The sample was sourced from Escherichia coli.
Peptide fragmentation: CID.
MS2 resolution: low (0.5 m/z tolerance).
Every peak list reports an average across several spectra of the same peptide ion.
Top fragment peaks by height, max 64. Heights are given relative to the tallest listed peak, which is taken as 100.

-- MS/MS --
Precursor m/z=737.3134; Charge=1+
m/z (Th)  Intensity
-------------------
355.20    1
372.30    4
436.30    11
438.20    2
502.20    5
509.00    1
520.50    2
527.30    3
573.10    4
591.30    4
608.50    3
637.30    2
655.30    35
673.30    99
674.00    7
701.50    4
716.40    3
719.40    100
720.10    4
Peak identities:
y4 436.30
prec-H2O 719.40
Rank 1: EGDAM(+15.99)AK, 0.99
PTMs: oxidation on M5
Calculated mass: 736.3062 Da
Bonds covered: 1 of 6
Source protein: Succinate dehydrogenase flavoprotein subunit (sdhA, P0AC41)
Organism: Escherichia coli
Order taken from the database: E1-D3, A4-K7